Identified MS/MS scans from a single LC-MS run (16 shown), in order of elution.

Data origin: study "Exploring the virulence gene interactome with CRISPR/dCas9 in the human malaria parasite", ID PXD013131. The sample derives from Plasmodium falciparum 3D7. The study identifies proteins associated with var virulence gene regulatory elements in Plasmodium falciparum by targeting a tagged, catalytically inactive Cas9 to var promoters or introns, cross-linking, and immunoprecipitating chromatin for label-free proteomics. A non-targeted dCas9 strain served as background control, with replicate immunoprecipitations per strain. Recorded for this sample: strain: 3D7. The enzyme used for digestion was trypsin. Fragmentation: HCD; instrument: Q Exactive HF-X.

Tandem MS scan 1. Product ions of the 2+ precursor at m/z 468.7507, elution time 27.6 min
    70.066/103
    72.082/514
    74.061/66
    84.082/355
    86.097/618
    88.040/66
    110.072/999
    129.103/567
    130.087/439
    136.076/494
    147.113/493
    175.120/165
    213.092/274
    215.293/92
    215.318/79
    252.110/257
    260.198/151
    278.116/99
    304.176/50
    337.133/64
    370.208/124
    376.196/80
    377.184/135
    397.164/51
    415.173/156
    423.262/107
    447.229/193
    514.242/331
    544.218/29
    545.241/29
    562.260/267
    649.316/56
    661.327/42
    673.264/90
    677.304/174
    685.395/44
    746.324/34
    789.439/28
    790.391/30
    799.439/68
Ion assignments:
y1	147.113
y2	260.198
y3	423.262
y5	685.395
y6	799.439
b2	252.110
b3	415.173
b4	514.242
b5	677.304
b6	790.391
y1-H2O	129.103
y1-NH3	130.087
b3-H2O	397.164
a5	649.316
internal NY	278.116
internal NYV	377.184
imm(V)	72.082
imm(K-NH3)	84.082
imm(L/I)	86.097
imm(H)	110.072
imm(Y)	136.076
Potential peptides:
  HNYVYLK (0.99)

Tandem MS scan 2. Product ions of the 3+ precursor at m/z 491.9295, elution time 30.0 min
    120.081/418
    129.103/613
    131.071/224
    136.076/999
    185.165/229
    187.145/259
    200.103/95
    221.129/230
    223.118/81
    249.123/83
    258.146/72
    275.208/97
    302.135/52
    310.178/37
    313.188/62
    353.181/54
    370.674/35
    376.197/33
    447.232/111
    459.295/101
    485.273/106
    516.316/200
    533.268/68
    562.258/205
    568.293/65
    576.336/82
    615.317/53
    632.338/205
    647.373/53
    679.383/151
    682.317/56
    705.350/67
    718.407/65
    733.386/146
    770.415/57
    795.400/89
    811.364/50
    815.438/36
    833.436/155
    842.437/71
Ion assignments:
y2	275.208
y4	459.295
y5	516.316
y6	679.383
y7	842.437
b2	258.146
b4	485.273
b5	632.338
b6	795.400
y1-H2O	129.103
b5-NH3	615.317
internal PSK	313.188
imm(F)	120.081
imm(Y)	136.076
Potential peptides:
  KENLFYYGPSKK (0.99)

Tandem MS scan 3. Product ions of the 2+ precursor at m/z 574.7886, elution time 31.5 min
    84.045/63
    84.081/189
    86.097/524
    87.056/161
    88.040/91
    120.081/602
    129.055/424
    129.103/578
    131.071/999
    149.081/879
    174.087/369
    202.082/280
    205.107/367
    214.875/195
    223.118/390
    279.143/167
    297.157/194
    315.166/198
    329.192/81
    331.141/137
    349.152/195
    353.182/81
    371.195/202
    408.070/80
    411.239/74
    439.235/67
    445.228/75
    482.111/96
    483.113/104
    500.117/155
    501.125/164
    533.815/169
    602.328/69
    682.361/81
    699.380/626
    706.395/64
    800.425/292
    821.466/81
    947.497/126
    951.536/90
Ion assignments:
y5	602.328
y6	699.380
y7	800.425
y8	947.497
b2	202.082
b3	349.152
y1-H2O	129.103
y6-NH3	682.361
b3-H2O	331.141
a1	87.056
a2	174.087
imm(K-NH3)	84.081
imm(L/I)	86.097
imm(F)	120.081
Potential peptides:
  NSFTPNNLNK (0.90)

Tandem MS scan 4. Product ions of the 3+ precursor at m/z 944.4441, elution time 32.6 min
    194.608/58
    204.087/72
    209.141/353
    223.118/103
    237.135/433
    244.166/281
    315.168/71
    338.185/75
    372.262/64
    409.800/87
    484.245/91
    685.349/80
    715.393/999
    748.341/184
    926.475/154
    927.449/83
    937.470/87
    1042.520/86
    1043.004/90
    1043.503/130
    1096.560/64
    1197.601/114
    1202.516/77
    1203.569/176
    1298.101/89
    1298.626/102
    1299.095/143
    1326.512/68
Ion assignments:
y2	244.166
y3	372.262
y9	1096.560
y10	1197.601
y22²⁺	1298.101
b2	237.135
b3	338.185
b7	748.341
a2	209.141
Potential peptides:
  HVTTDGHPYYYNSVTGHSQWEKPK (0.90)

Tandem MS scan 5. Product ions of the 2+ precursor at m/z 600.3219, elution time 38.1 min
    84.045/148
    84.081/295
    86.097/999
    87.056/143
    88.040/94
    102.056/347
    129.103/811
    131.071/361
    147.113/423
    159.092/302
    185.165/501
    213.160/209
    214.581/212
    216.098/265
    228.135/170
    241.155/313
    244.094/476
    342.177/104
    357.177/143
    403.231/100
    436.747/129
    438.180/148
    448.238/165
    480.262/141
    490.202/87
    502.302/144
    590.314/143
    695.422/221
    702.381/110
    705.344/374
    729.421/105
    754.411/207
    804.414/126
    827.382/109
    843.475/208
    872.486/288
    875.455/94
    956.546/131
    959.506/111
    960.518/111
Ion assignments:
y1	147.113
y3	403.231
y4	502.302
y6	729.421
y7	843.475
y8	956.546
b2	244.094
b3	357.177
y1-H2O	129.103
a1	87.056
a2	216.098
internal INN	342.177
imm(E-H2O)	84.045
imm(K-NH3)	84.081
imm(L/I)	86.097
imm(E)	102.056
Potential peptides:
  NEINNLVQQK (0.99)

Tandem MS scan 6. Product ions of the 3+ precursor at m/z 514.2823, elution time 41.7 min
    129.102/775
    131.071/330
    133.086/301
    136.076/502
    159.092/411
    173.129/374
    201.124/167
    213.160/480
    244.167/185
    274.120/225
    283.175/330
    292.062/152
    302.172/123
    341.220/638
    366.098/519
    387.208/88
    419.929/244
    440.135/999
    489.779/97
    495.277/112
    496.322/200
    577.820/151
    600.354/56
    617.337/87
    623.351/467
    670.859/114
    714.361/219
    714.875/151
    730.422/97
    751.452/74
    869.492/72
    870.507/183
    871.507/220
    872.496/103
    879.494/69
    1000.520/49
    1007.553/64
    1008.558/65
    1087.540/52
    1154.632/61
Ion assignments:
y2	244.167
y3	341.220
y6	623.351
y7	751.452
y8	879.494
y9	1007.553
y10	1154.632
y10²⁺	577.820
y11²⁺	670.859
b2	201.124
b3	387.208
y1-H2O	129.102
a2	173.129
internal KPG	283.175
imm(W)	159.092
y9 M+1	1008.558
Potential peptides:
  LSWFQQKPGQPPK (0.99)

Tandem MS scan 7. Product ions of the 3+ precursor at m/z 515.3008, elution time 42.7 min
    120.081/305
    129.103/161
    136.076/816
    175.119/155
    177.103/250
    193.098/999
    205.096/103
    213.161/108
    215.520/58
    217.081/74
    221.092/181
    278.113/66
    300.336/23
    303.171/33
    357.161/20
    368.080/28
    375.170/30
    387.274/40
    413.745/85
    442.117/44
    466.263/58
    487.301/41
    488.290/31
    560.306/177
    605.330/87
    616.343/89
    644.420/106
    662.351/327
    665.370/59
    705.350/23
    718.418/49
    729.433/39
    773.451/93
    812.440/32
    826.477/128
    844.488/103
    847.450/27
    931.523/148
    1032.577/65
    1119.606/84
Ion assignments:
y4	487.301
y5	616.343
y6	729.433
y7	826.477
y7²⁺	413.745
b5	605.330
b5²⁺	303.171
b6	718.418
y1-H2O	129.103
imm(F)	120.081
Potential peptides:
  KDITFIPIESRPK (0.90)

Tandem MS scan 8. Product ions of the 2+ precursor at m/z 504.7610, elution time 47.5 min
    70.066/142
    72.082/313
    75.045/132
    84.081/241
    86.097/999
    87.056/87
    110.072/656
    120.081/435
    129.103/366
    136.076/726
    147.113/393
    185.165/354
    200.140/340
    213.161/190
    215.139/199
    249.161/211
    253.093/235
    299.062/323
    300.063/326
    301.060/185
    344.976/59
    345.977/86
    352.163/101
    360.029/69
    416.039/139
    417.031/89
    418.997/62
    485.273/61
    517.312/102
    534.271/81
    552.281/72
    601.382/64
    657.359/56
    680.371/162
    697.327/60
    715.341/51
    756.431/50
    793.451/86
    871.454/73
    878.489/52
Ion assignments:
y1	147.113
y5	657.359
y6	756.431
y7	871.454
b2	253.093
b3	352.163
b5	552.281
b6	715.341
y1-H2O	129.103
b5-H2O	534.271
b6-H2O	697.327
internal VL-CO	185.165
internal VL	213.161
imm(V)	72.082
imm(K-NH3)	84.081
imm(L/I)	86.097
imm(H)	110.072
imm(F)	120.081
imm(Y)	136.076
Potential peptides:
  HDVLSYFK (0.99)

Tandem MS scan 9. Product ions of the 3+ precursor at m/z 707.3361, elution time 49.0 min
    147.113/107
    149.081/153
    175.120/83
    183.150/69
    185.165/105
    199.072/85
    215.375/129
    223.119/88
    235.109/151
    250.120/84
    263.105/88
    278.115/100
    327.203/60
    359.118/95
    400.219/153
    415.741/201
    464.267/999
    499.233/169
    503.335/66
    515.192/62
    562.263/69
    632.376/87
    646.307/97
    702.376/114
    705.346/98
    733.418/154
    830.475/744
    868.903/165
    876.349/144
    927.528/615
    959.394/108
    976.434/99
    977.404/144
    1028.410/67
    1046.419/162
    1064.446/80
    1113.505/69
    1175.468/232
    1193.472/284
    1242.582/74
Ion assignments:
y1	147.113
y4	503.335
y5	632.376
y6	733.418
y7	830.475
y7²⁺	415.741
y8	927.528
y8²⁺	464.267
b2	263.105
b4	499.233
b4²⁺	250.120
b5	646.307
b7	876.349
b8	977.404
b9	1064.446
b10	1193.472
b8-H2O	959.394
b9-H2O	1046.419
b10-H2O	1175.468
a2	235.109
internal HFDD	515.192
Potential peptides:
  DFVHFDDTSEPPTETVRK (0.99)

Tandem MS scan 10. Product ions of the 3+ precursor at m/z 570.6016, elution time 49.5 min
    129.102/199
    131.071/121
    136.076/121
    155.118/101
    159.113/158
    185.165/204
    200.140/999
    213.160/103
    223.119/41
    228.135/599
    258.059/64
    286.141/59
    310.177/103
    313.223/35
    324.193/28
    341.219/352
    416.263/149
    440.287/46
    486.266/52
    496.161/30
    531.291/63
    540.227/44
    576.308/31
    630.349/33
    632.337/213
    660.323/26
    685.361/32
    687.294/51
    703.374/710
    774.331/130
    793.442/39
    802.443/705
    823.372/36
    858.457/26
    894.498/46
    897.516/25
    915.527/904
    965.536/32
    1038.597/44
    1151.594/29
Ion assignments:
y2	310.177
y4	540.227
y5	687.294
y6	774.331
b6	660.323
b7	823.372
y1-H2O	129.102
a2	159.113
imm(Y)	136.076
Potential peptides:
  SVEKESYLSFDDYK (0.90)

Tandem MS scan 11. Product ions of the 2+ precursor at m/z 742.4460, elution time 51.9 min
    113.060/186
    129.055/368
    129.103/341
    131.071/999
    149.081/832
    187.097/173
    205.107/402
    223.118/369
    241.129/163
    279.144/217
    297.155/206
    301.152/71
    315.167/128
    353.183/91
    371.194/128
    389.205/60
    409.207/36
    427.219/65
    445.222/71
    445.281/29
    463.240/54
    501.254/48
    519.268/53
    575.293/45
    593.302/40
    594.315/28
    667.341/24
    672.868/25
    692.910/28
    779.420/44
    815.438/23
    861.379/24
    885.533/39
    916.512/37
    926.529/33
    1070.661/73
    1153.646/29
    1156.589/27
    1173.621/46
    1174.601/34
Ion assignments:
y4	445.281
y8	885.533
y10	1070.661
y13²⁺	692.910
b3	301.152
b9	926.529
b11	1153.646
y1-H2O	129.103
Potential peptides:
  VSNLGKDVIINIAK (0.90)

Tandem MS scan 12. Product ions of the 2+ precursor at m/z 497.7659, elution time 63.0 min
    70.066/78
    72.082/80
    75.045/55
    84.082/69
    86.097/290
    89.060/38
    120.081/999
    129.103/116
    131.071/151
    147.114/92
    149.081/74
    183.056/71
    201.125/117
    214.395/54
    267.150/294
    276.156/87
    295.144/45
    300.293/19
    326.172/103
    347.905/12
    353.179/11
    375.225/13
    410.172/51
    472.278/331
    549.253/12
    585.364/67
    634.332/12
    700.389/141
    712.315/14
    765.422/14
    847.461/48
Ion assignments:
y1	147.114
y2	276.156
y3	375.225
y4	472.278
y5	585.364
y6	700.389
y7	847.461
b2	295.144
b3	410.172
y1-H2O	129.103
a2	267.150
internal DIP	326.172
imm(P)	70.066
imm(V)	72.082
imm(K-NH3)	84.082
imm(L/I)	86.097
imm(F)	120.081
Potential peptides:
  FFDIPVEK (0.99)

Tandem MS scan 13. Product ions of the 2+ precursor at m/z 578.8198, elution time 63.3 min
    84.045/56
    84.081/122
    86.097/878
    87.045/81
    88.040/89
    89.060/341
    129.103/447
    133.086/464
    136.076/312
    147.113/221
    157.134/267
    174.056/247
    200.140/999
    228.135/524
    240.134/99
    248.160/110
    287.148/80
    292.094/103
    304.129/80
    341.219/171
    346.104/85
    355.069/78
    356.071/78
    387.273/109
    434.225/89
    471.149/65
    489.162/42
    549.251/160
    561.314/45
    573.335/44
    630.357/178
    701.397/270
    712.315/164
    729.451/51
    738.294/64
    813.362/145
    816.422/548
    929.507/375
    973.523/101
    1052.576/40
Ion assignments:
y3	387.273
y5	573.335
y6	630.357
y7	701.397
y8	816.422
y9	929.507
b2	228.135
b3	341.219
a2	200.140
imm(L/I)	86.097
imm(D)	88.040
Potential peptides:
  NLIDAGADVLR (0.99)

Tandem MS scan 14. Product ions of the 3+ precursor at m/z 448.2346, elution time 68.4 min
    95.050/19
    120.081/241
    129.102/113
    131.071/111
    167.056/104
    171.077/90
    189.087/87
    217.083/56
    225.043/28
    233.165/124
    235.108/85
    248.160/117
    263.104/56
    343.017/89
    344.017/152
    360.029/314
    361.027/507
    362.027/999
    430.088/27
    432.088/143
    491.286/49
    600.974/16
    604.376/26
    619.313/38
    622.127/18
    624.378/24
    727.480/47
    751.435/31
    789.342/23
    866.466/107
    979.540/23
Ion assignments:
y2	248.160
y4	491.286
y5	604.376
y6	751.435
y7	866.466
y8	979.540
b2	217.083
y1-H2O	129.102
a2	189.087
imm(F)	120.081
Potential peptides:
  TDFIDFIKDTK (0.99)

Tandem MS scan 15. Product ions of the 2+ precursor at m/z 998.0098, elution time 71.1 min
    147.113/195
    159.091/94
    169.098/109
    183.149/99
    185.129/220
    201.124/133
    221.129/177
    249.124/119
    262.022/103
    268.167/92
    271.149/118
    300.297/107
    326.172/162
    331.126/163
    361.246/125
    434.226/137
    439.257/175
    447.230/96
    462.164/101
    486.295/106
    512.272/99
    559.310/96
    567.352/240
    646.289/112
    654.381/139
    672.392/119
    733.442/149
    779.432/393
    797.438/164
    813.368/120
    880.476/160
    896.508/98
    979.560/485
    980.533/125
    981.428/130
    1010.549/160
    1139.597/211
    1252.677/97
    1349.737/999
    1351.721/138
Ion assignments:
y1	147.113
y3	361.246
y7	733.442
y8	896.508
y9	1010.549
y10	1139.597
y11	1252.677
y12	1349.737
b2	185.129
b6	646.289
internal SDQ	331.126
internal MSDQ	462.164
Potential peptides:
  IAMSDQPIENYSTALTIK (0.99)

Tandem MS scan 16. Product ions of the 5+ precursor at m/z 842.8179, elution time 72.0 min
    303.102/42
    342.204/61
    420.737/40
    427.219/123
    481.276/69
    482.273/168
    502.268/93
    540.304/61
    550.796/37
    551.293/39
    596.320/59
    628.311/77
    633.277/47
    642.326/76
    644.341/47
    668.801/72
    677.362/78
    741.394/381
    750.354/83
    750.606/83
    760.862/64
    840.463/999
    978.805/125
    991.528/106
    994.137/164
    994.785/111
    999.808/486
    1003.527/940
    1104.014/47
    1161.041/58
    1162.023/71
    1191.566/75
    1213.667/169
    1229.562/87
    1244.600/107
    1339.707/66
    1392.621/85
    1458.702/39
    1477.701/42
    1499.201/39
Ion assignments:
y4	482.273
y5	596.320
y10	1191.566
y12	1392.621
y13²⁺	760.862
y20²⁺	1104.014
y21²⁺	1161.041
y22²⁺	1229.562
y27²⁺	1499.201
y27³⁺	999.808
b6	628.311
b7	741.394
b8	840.463
b9	1003.527
b11	1213.667
internal PLTD	427.219
internal PNGIV	481.276
internal PLTDI	540.304
internal PYPNGI	642.326
internal PNGIVY	644.341
internal PLTDIH	677.362
Potential peptides:
  VPYPNGIVYPLPLTDIHNSLAADNDKNSYGDLM(+15.99)NPHTK (0.90)